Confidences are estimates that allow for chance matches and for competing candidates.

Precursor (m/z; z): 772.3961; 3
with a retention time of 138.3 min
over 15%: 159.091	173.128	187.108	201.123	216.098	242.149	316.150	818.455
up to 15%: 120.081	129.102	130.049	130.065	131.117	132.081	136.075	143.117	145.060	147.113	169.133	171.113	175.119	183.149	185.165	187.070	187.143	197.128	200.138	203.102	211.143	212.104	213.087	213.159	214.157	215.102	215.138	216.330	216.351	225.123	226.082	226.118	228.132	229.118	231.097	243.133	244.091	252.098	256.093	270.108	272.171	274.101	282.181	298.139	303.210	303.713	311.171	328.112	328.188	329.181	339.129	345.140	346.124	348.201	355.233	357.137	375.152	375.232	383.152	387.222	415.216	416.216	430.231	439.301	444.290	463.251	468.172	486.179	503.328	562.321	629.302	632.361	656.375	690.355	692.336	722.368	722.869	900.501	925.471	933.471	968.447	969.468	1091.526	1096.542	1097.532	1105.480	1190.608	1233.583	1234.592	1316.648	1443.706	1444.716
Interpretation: SLDVLTNEPLHYDWESLRK - almost certain, 99%
Chemical formula: C104H159N27O33 | Calculated mass: 2314.1594 Da | Precursor error: +3.1 ppm | Matched intensity: 47% | Bonds covered: 13 of 18
Fragment matches: 173.128 = a2 | 316.150 = b3 | 201.123 = b2 | 818.455 = y6 | 159.091 = W immonium | 1096.542 = y8 | 933.471 = y7 | 129.102 = y1-H2O | 1444.716 = y11 iso1 | 1443.706 = y11 | 136.075 = Y immonium | 329.181 = int. LTN | 503.328 = y4 | 1234.592 = y9 iso1 | 1233.583 = y9 | 348.201 = int. PLH | 387.222 = a4 | 200.138 = y3-NH3²⁺ | 345.140 = int. TNE | 415.216 = b4 | 311.171 = int. LTN-H2O | 722.869 = y11²⁺ iso1 | 147.113 = y1 | 298.139 = b3-H2O | 328.188 = int. LDV | 722.368 = y11²⁺ | 303.210 = y2 | 632.361 = y5 | 969.468 = b9

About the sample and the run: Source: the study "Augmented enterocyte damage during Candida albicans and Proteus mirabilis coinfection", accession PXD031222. Species in the dataset: Candida albicans and Proteus mirabilis HI4320. The sample: strain: HI4320; medium: KBM cell culture medium; treatment: none (unconditioned medium); time: 5 h. The peptides come from proteins digested with trypsin. Measurements were performed with Q Exactive HF as the instrument.